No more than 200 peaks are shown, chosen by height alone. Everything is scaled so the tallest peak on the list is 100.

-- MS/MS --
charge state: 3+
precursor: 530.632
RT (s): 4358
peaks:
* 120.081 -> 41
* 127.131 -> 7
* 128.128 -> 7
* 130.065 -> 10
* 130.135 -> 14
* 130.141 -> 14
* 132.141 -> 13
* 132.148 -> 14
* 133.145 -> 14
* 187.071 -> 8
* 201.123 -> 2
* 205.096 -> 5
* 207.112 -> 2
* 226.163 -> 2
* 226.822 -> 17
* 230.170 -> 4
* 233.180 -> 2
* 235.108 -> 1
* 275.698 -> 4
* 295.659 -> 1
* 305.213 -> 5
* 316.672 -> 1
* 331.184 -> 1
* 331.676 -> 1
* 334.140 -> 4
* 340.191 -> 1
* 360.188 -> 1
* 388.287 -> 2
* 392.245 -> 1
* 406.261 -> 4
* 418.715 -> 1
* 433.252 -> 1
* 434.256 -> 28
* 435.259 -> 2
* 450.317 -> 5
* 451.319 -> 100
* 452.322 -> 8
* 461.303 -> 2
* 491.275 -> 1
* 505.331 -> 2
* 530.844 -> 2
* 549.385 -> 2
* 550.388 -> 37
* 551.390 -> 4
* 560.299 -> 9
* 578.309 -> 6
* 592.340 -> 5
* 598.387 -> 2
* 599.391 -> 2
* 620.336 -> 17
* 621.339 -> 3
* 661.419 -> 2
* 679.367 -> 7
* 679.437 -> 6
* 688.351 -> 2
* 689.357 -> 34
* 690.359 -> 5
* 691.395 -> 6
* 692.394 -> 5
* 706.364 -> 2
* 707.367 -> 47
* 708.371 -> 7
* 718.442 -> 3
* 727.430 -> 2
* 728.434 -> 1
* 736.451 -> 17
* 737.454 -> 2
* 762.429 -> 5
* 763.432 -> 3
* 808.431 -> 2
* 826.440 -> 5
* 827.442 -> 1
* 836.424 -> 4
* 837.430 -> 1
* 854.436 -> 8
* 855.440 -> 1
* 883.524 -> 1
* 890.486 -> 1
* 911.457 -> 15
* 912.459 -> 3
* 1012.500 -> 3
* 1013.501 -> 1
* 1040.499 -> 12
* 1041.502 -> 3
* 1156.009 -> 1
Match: [+304.2071]-EWSFGEVK[+304.2071]
Assignment confidence: almost certain
Mods: a TMTpro tag on the N-terminus and a TMTpro tag on K8 | Formula: C62[13C]14H114N12[15N]4O20 | Calculated monoisotopic mass: 1588.8746 Da | Explained intensity: 84% | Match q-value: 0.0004 | Protein: DNA-directed RNA polymerase subunit beta' (rpoC, Q6MJ10) | Position in protein: 32-39 | Organism: Bdellovibrio bacteriovorus | Residues the ladder does not order: none
Fragment assignments:
ion	m/z
imm. F	120.081
reporter	127.131
reporter	128.128
reporter	130.135
reporter	130.141
reporter	132.141
reporter	132.148
reporter	133.145
internal-GE	187.071
internal-FG	205.096
internal-SF-CO	207.112
y1 2+	226.163
internal-SF	235.108
y2 2+	275.698
intact tag	305.213
internal-FGE	334.140
a1	406.261
b1	434.256
b1 M+1	435.259
y1	451.319
y1 M+1	452.322
y2	550.388
y2 M+1	551.390
a2	592.340
b2	620.336
b2 M+1	621.339
y3-H2O	661.419
a3	679.367
y3	679.437
b3-H2O	689.357
b3-H2O M+1	690.359
b3	707.367
b3 M+1	708.371
y4-H2O	718.442
y4	736.451
y4 M+1	737.454
a4	826.440
a4 M+1	827.442
b4-H2O	836.424
b4-H2O M+1	837.430
b4	854.436
b4 M+1	855.440
y5	883.524
b5	911.457
b5 M+1	912.459
a6	1012.500
a6 M+1	1013.501
b6	1040.499
b6 M+1	1041.502

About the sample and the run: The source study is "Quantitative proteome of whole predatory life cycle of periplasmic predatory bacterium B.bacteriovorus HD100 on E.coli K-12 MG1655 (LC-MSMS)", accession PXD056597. Sample from Bdellovibrio bacteriovorus HD100. Recorded for this sample: strain: HD100 and K-12 MG1655; material: cell pellet; genotype: wild type; medium: Ca/HEPES buffer. Protein cleavage by trypsin. The experiment used Orbitrap Fusion Lumos as its mass spectrometer.